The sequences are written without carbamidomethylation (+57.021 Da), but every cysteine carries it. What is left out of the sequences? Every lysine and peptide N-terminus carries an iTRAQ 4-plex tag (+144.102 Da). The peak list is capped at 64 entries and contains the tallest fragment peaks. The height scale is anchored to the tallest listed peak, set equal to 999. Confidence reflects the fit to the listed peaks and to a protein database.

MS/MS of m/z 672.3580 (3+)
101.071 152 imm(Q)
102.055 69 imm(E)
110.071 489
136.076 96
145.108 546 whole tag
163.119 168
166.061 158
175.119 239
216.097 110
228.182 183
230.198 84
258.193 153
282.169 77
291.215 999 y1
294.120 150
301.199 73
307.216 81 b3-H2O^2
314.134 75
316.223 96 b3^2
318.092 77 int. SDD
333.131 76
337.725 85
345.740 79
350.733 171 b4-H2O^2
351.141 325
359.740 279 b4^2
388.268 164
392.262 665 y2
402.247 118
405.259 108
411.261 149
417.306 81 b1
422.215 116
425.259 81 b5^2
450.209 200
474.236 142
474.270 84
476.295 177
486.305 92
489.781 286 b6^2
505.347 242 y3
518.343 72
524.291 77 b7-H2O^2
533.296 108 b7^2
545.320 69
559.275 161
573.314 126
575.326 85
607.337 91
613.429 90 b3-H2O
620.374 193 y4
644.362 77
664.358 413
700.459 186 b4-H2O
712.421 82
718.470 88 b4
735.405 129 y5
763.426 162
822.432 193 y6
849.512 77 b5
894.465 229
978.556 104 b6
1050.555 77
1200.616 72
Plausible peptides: {"KLTSMESQSDDITK": "confident"}
Calculated mass: 2014.0618 Da
Mass error: -4.8 ppm
Intensity explained: 47%
Bonds covered: 12 of 13
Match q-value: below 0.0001
Protein match: Dynein axonemal intermediate chain 1 (Dnai1, Q8C0M8)
Protein positions: 266-279
Observed mass: 2014.052 Da
Order not shown by the fragments: L2-T3

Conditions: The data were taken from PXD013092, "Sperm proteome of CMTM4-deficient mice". This one is from Mus musculus. Experimental condition: material: sperm; itraq mix: Cmtm4 knockout and wild type. Protein digestion was performed with trypsin. Recorded on Q Exactive.